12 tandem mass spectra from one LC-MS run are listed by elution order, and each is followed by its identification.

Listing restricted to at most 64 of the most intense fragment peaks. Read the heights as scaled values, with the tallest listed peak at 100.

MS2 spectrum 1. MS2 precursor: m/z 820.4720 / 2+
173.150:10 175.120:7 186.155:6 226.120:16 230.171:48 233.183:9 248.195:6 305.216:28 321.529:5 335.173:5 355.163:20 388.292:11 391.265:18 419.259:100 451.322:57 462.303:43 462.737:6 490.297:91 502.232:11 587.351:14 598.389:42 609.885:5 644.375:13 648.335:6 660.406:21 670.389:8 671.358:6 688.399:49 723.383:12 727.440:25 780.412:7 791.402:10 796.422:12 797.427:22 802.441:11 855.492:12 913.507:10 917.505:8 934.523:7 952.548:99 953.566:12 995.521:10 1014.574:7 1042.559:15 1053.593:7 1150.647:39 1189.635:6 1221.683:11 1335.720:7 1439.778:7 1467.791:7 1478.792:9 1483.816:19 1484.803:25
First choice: (+304.21)-NAPTPQEFK(+304.21), almost certain, 99%
Modified residues: a TMTpro tag on the N-terminus and a TMTpro tag on K9
Backbone bonds with an ion: 8 of 8
Protein match: Neural cell adhesion molecule 1 (Ncam1, P13595)
Species: Mus musculus
Neutral mass: 1638.929 Da
Order taken from the database: none
Matched peaks: y1 at 451.322 | y2 at 598.389 | y3 at 727.440 | y4 at 855.492 | y5 at 952.548 | y6 at 1053.593 | y7 at 1150.647 | y8 at 1221.683 | b1 at 419.259 | b2 at 490.297 | b3 at 587.351 | b4 at 688.399 | b6 at 913.507 | b7 at 1042.559 | b8 at 1189.635 | b4-H2O at 670.389 | a1 at 391.265 | a2 at 462.303 | a4 at 660.406 | int PQ at 226.120 | int PQE at 355.163 | int PQEF at 502.232 | cleaved tag at 305.216

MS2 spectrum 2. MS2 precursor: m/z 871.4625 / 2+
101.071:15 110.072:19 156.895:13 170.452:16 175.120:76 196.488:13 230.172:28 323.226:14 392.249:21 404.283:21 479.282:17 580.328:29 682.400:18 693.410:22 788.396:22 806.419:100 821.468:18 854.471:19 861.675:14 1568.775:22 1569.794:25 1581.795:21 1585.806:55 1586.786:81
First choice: (+304.21)-SSTIQDQQLFDR, almost certain, 99%
Modified residues: a TMTpro tag on the N-terminus
Backbone bonds with an ion: 7 of 11
Protein match: Actin-binding protein WASF1 (Wasf1, Q8R5H6)
Species: Mus musculus
Neutral mass: 1740.910 Da
Order taken from the database: Q7-D11
Matched peaks: y1 at 175.120 | y6 at 806.419 | b1 at 392.249 | b2 at 479.282 | b3 at 580.328 | b4 at 693.410 | b5 at 821.468 | imm Q at 101.071

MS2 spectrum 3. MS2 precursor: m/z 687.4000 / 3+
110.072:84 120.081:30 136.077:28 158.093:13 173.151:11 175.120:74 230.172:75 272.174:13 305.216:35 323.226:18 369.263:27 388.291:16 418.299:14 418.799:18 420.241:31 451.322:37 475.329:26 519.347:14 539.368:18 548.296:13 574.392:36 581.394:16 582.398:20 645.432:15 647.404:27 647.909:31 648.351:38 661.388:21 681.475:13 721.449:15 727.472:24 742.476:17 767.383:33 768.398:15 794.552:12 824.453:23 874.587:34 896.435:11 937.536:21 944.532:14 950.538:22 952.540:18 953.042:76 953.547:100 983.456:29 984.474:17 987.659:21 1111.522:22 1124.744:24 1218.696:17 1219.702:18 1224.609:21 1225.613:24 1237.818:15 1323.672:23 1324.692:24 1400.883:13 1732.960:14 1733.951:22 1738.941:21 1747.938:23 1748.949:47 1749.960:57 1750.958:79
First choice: (+304.21)-K(+304.21)VLQSEFC(+57.02)TAIR, almost certain, 99%
Modified residues: a TMTpro tag on the N-terminus, a TMTpro tag on K1 and carbamidomethylation on C8
Backbone bonds with an ion: 7 of 11
Protein match: Protein lin-7 homolog A (Lin7a, Q8JZS0)
Species: Mus musculus
Neutral mass: 2059.178 Da
Order taken from the database: F7-I11
Matched peaks: y1 at 175.120 | y6 at 767.383 | y7 at 896.435 | y8 at 983.456 | y9 at 1111.522 | y10 at 1224.609 | y11 at 1323.672 | b1++ at 369.263 | b2++ at 418.799 | b3++ at 475.329 | b4++ at 539.368 | b6++ at 647.404 | y1-NH3 at 158.093 | imm F at 120.081 | cleaved tag at 305.216 | b6++ isotope at 647.909 | y10 isotope at 1225.613

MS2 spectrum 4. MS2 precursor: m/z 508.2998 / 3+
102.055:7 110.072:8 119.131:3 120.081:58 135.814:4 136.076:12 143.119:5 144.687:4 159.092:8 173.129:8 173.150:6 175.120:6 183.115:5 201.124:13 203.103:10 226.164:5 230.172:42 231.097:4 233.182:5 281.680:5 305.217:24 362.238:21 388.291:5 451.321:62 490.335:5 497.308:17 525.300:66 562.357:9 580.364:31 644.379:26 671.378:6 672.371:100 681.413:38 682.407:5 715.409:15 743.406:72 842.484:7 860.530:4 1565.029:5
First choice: (+304.21)-GYFAVTEK(+304.21), almost certain, 99%
Modified residues: a TMTpro tag on the N-terminus and a TMTpro tag on K8
Backbone bonds with an ion: 7 of 7
Protein match: Protein flightless-1 homolog (Flii, Q9JJ28)
Species: Mus musculus
Neutral mass: 1521.878 Da
Order taken from the database: none
Matched peaks: y1 at 451.321 | y1++ at 226.164 | y2 at 580.364 | y3 at 681.413 | b1 at 362.238 | b2 at 525.300 | b3 at 672.371 | b4 at 743.406 | b5 at 842.484 | y2-H2O at 562.357 | y2-H2O++ at 281.680 | a2 at 497.308 | a3 at 644.379 | a4 at 715.409 | int VT-CO at 173.129 | int VT-H2O at 183.115 | int VT at 201.124 | int TE-CO at 203.103 | int TE at 231.097 | imm E at 102.055 | imm F at 120.081 | imm Y at 136.076 | cleaved tag at 305.217

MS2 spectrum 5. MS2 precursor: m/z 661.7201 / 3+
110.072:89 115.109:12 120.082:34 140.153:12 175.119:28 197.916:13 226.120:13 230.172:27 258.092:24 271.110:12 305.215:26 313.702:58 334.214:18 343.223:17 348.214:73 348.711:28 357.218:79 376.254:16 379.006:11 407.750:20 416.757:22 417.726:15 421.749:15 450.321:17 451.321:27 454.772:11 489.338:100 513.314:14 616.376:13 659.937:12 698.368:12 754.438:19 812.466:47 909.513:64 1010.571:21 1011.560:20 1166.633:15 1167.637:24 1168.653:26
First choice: (+304.21)-ALHSFITPPTTPQLR, almost certain, 99%
Modified residues: a TMTpro tag on the N-terminus
Backbone bonds with an ion: 9 of 14
Protein match: Kinase suppressor of Ras 1 (Ksr1, Q61097)
Species: Mus musculus
Neutral mass: 1982.138 Da
Order taken from the database: F5-I6, P9-T11, P12-L14
Matched peaks: y1 at 175.119 | y4 at 513.314 | y7 at 812.466 | y8 at 909.513 | y9 at 1010.571 | b1 at 376.254 | b2 at 489.338 | b3++ at 313.702 | b4++ at 357.218 | b4-H2O++ at 348.214 | b5-H2O++ at 421.749 | int PQ at 226.120 | imm H at 110.072 | imm F at 120.082 | cleaved tag at 305.215

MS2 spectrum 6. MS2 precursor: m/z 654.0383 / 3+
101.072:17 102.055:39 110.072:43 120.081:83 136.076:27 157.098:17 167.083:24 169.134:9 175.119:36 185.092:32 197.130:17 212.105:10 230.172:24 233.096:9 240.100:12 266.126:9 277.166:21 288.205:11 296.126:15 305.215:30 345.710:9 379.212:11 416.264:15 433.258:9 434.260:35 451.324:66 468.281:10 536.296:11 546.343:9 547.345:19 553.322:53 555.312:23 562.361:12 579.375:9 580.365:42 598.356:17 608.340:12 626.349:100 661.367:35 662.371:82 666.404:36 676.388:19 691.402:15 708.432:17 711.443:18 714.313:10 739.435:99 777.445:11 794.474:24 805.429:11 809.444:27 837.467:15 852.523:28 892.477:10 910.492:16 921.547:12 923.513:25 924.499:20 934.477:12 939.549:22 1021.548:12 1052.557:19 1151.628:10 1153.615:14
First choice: (+304.21)-YSALLSPSEQEK(+304.21), almost certain, 99%
Modified residues: a TMTpro tag on the N-terminus and a TMTpro tag on K12
Backbone bonds with an ion: 11 of 11
Protein match: Arf-GAP with coiled-coil, ANK repeat and PH domain-containing protein 2 (Acap2, Q6ZQK5)
Species: Mus musculus
Neutral mass: 1959.093 Da
Order taken from the database: none
Matched peaks: y1 at 451.324 | y2 at 580.365 | y3 at 708.432 | y4 at 837.467 | y5 at 924.499 | y6 at 1021.548 | b1 at 468.281 | b2 at 555.312 | b3 at 626.349 | b4 at 739.435 | b5 at 852.523 | b6 at 939.549 | y2-H2O at 562.361 | y3-NH3 at 691.402 | y3-H2O++ at 345.710 | b3-H2O at 608.340 | b6-H2O at 921.547 | a3 at 598.356 | a4 at 711.443 | imm Q at 101.072 | imm E at 102.055 | imm Y at 136.076 | cleaved tag at 305.215
Probably mixed in: (+304.21)-ELDFTEEQIHQIR/3 at m/z 654.68, with y1 at 175.119 | y2 at 288.205 | y3 at 416.264 | b2 at 547.345 | y4 at 553.322 | b3 at 662.371 | y5 at 666.404 | b4 at 809.444 | b5 at 910.492 | y7 at 923.513 | y8 at 1052.557

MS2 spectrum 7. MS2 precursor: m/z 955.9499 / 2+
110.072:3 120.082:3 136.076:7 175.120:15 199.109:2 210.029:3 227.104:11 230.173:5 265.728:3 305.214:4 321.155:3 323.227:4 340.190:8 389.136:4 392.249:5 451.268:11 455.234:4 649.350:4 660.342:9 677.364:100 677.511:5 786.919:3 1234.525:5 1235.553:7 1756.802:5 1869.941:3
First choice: (+304.21)-SQEC(+57.02)YFDPELYR, highly likely, 90%
Modified residues: a TMTpro tag on the N-terminus and carbamidomethylation on C4
Backbone bonds with an ion: 5 of 11
Protein match: Laminin subunit gamma-1 (Lamc1, P02468)
Species: Mus musculus
Neutral mass: 1909.885 Da
Order taken from the database: Q2-E3, C4-D7, P8-E9, L10-Y11
Matched peaks: y1 at 175.120 | y3 at 451.268 | y5 at 677.364 | b1 at 392.249 | b3 at 649.350 | y2-NH3 at 321.155 | y5-NH3 at 660.342 | int PE-CO at 199.109 | int PE at 227.104 | int PEL at 340.190 | imm F at 120.082 | imm Y at 136.076 | cleaved tag at 305.214

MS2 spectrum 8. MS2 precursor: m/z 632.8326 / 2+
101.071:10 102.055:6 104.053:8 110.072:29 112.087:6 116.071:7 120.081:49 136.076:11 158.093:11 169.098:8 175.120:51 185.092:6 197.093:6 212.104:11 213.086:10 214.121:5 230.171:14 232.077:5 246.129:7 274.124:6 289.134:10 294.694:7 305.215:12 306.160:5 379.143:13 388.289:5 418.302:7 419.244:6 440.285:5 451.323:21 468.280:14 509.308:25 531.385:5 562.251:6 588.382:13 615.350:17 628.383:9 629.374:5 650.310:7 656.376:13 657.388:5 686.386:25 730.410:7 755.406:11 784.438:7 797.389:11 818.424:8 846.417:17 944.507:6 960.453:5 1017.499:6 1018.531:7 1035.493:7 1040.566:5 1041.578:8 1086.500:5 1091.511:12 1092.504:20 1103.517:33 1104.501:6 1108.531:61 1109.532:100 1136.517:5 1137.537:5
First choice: (+304.21)-YFAC(+57.02)LMR, almost certain, 99%
Modified residues: a TMTpro tag on the N-terminus and carbamidomethylation on C4
Backbone bonds with an ion: 6 of 6
Protein match: NADH dehydrogenase [ubiquinone] 1 beta subcomplex subunit 9 (Ndufb9, Q9CQJ8)
Species: Mus musculus
Neutral mass: 1263.651 Da
Order taken from the database: none
Matched peaks: y1 at 175.120 | y2 at 306.160 | y3 at 419.244 | y5 at 650.310 | y6 at 797.389 | b1 at 468.280 | b2 at 615.350 | b3 at 686.386 | b4 at 846.417 | y1-NH3 at 158.093 | y2-NH3 at 289.134 | y4-NH3 at 562.251 | a1 at 440.285 | a4 at 818.424 | int FAC(+57.02) at 379.143 | imm M at 104.053 | imm R-NH3 at 112.087 | imm F at 120.081 | imm Y at 136.076 | cleaved tag at 305.215

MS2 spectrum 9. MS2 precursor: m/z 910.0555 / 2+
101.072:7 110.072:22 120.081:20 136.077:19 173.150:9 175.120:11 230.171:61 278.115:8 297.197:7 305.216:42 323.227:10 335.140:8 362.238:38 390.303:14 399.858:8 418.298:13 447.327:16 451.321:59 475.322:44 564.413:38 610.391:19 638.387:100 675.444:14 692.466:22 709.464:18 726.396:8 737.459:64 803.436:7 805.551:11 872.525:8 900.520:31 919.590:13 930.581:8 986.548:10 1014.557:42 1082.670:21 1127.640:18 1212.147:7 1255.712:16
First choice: (+304.21)-GLYVYNLQLK(+304.21), almost certain, 99%
Modified residues: a TMTpro tag on the N-terminus and a TMTpro tag on K10
Backbone bonds with an ion: 9 of 9
Protein match: WD repeat-containing protein 41 (Wdr41, Q3UDP0)
Species: Mus musculus
Neutral mass: 1818.096 Da
Order taken from the database: none
Matched peaks: y1 at 451.321 | y2 at 564.413 | y3 at 692.466 | y4 at 805.551 | y5 at 919.590 | y6 at 1082.670 | b1 at 362.238 | b2 at 475.322 | b3 at 638.387 | b4 at 737.459 | b5 at 900.520 | b6 at 1014.557 | b7 at 1127.640 | b8 at 1255.712 | y3-NH3 at 675.444 | a2 at 447.327 | a3 at 610.391 | a4 at 709.464 | a5 at 872.525 | int YN at 278.115 | imm Q at 101.072 | imm Y at 136.077 | cleaved tag at 305.216

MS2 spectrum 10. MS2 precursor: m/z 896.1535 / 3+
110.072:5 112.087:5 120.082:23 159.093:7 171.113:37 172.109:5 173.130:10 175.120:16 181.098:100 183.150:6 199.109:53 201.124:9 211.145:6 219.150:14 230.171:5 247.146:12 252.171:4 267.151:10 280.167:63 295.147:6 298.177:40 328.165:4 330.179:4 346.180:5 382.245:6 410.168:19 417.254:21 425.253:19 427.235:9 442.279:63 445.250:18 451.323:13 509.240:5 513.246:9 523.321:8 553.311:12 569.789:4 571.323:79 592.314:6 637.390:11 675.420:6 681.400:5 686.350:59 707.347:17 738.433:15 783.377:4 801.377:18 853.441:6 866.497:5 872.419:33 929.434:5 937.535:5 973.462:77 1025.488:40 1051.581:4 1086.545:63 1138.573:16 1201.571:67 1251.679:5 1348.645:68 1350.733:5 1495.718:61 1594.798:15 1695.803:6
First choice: (+304.21)-FASAGDDGIIVVWNAQTGEK(+304.21), highly likely, 90%
Modified residues: a TMTpro tag on the N-terminus and a TMTpro tag on K20
Backbone bonds with an ion: 13 of 19
Protein match: WD repeat-containing protein 41 (Wdr41, Q3UDP0)
Species: Mus musculus
Neutral mass: 2685.439 Da
Order taken from the database: F1-A2, S3-A4, G5-D6, D7-G8, V12-W13, G18-E19
Matched peaks: y1 at 451.323 | y3 at 637.390 | y4 at 738.433 | y5 at 866.497 | y6 at 937.535 | y7 at 1051.581 | b2 at 523.321 | b4 at 681.400 | b6 at 853.441 | b8 at 1025.488 | b9 at 1138.573 | b10 at 1251.679 | b11 at 1350.733 | imm F at 120.082 | imm W at 159.093

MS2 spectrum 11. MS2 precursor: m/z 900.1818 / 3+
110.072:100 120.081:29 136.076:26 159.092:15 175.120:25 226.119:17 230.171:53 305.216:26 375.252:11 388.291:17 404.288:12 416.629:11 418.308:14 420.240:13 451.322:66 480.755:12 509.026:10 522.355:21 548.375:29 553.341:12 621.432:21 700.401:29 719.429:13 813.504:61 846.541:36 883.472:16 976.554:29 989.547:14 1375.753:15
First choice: (+304.21)-FTFLYVGDQLHLNPQVAK(+304.21), highly likely, 90%
Modified residues: a TMTpro tag on the N-terminus and a TMTpro tag on K18
Backbone bonds with an ion: 10 of 17
Protein match: Histone-lysine N-methyltransferase NSD2 (Nsd2, Q8BVE8)
Species: Mus musculus
Neutral mass: 2697.524 Da
Order taken from the database: F1-T2, V6-Q9, L10-N13
Matched peaks: y1 at 451.322 | y2 at 522.355 | y3 at 621.432 | y4++ at 375.252 | y5 at 846.541 | b2 at 553.341 | b3 at 700.401 | b4 at 813.504 | b5 at 976.554 | b9 at 1375.753 | int PQ at 226.119 | imm H at 110.072 | imm F at 120.081 | imm Y at 136.076 | cleaved tag at 305.216

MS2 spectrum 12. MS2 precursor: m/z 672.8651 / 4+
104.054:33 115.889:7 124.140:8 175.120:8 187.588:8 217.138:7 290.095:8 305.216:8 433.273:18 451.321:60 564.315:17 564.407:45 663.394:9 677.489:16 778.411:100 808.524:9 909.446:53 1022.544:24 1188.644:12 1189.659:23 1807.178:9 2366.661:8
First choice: (+304.21)-QMVDMLVESSNNVEMILK(+304.21), almost certain, 99%
Modified residues: a TMTpro tag on the N-terminus and a TMTpro tag on K18
Backbone bonds with an ion: 10 of 17
Protein match: Ryanodine receptor 2 (Ryr2, E9Q401)
Species: Mus musculus
Neutral mass: 2687.431 Da
Order taken from the database: V7-E14
Matched peaks: y1 at 451.321 | y2 at 564.407 | y3 at 677.489 | y4 at 808.524 | b1 at 433.273 | b2 at 564.315 | b3 at 663.394 | b4 at 778.411 | b5 at 909.446 | b6 at 1022.544 | imm M at 104.054 | cleaved tag at 305.216

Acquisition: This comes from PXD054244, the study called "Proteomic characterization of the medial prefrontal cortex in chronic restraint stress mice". Biological source: Mus musculus. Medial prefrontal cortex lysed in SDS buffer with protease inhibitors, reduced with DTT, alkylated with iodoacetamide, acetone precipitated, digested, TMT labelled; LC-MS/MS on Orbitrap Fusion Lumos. Conditions of this sample: material: medial prefrontal cortex. Digestion of the proteins employed trypsin. Data were collected on Orbitrap Fusion Lumos.